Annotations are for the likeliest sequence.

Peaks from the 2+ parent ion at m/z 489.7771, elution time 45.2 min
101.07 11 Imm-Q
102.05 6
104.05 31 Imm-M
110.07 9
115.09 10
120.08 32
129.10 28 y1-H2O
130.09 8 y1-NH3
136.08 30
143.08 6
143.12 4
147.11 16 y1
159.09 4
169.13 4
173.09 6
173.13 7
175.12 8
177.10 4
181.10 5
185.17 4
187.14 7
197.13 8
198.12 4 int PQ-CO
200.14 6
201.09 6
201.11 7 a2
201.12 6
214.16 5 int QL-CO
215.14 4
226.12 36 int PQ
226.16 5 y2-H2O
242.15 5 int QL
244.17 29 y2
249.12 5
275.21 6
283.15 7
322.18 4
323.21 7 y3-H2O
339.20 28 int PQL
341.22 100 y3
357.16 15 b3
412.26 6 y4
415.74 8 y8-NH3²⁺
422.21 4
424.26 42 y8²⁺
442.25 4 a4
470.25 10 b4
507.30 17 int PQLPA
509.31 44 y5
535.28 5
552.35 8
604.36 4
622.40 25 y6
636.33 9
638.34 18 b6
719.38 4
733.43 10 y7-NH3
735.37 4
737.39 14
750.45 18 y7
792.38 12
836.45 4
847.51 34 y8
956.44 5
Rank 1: MPQLPAPPK (99%)
Formula: C45H75N11O11S
Mass error: +2.9 ppm
Backbone bonds with an ion: 8 of 8
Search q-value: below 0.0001
From protein: MICOS complex subunit MIC13 (MICOS13, A0A6J2CI33)
Protein positions: 67-75
Neutral mass: 977.540 Da
Residues the ladder does not order: none

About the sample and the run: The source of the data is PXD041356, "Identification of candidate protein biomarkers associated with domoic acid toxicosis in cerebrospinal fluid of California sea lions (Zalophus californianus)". The sample is from Zalophus californianus. Peptides were produced with trypsin as the protease. MS used: Orbitrap Fusion Lumos.